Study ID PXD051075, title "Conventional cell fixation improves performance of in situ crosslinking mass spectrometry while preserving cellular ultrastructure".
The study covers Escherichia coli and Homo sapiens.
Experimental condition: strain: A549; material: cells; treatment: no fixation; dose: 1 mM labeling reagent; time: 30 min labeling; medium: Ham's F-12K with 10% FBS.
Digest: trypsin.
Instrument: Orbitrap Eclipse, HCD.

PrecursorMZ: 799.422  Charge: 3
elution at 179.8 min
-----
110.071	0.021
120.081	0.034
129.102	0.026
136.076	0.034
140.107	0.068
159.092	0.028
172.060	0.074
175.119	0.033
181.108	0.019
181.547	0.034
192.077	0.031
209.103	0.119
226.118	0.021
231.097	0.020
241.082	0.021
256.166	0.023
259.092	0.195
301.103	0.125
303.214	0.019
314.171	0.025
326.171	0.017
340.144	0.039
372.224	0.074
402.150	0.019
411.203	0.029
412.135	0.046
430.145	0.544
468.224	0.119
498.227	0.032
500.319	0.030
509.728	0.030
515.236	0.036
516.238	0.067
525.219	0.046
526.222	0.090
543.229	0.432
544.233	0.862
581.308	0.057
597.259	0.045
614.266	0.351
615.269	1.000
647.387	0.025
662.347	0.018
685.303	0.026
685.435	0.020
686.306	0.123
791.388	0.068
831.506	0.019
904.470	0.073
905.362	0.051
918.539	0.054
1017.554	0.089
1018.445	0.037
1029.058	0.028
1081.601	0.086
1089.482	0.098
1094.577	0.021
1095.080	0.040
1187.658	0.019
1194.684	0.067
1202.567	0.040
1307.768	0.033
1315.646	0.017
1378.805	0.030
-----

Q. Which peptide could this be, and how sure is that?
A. AHMGMFTELAILYSK(+56.03)FKPQK
Match probability: 0.85

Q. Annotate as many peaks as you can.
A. 372.224 y3, 500.319 y4, 647.387 y5, 831.506 y6, 918.539 y7, 1081.601 y8, 1194.684 y9, 1307.768 y10, 1378.805 y11, 1029.058 y17(2+), 1094.577 y18(2+), 209.103 b2, 340.144 b3, 905.362 b8, 1018.445 b9, 509.728 b9(2+), 1089.482 b10, 1202.567 b11, 1315.646 b12, 129.102 y1-H2O, 181.108 a2, 110.071 H immonium, 120.081 F immonium, 136.076 Y immonium, 1095.080 y18(2+) 13C